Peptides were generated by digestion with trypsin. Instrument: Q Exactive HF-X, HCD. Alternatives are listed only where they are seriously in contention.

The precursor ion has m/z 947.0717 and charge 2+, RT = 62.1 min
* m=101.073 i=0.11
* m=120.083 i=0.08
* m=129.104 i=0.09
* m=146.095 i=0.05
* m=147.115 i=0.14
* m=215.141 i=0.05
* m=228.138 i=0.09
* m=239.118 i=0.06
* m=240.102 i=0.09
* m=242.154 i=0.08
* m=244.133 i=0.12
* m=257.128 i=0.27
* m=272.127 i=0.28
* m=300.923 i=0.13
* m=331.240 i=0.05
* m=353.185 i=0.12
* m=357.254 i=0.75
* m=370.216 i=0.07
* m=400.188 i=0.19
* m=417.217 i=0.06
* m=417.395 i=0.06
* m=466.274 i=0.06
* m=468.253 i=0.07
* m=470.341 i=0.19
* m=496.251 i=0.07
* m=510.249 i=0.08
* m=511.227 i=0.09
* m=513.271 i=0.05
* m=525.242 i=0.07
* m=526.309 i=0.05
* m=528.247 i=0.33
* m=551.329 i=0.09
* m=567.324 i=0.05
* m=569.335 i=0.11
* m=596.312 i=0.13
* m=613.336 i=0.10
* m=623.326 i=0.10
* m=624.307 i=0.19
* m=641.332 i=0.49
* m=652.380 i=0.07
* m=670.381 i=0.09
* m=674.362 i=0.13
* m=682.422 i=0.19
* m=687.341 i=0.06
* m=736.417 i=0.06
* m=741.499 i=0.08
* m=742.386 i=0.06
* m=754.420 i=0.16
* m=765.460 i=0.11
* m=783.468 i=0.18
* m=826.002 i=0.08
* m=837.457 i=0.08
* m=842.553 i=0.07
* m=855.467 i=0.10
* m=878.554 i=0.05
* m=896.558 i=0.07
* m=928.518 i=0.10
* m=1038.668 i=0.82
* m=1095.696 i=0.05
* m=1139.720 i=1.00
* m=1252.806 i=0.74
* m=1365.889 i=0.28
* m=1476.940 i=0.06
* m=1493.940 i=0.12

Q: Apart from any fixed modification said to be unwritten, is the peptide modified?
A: None.

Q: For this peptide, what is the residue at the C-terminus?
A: Lysine (K)

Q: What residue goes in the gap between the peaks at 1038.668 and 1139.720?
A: Taking the difference yields 101.052, in agreement with threonine (T), residue mass 101.048.

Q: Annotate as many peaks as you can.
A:
mz,ion
101.073,imm. Q
129.104,y1-H2O
147.115,y1
215.141,internal IT
228.138,internal VQ
242.154,internal QL
244.133,a3
257.128,internal QQ
272.127,b3
357.254,y3
370.216,internal QQL
400.188,b4
470.341,y4
511.227,b5-NH3
528.247,b5
569.335,internal PVTGTI
613.336,a6
623.326,b6-H2O
624.307,b6-NH3
641.332,b6
736.417,b7-H2O
741.499,y7
754.420,b7
837.457,b8-H2O
842.553,y8
855.467,b8
1038.668,y10
1139.720,y11
1252.806,y12
1365.889,y13
1493.940,y14

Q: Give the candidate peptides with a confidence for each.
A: DGVQQLITPVTGTIIPLK
Confidence: 99%

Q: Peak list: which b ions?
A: b3, b4, b5, b6, b7 and b8.

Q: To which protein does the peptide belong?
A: PTS system sucrose-specific EIIBCA component (KII88_04960, A0AB35FZA7, Leuconostoc gelidum), residues 462 to 479 (not unique: other genes encoding it, 3).

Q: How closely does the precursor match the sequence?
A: The error is +16.1 ppm, given a calculated m/z of 947.0564.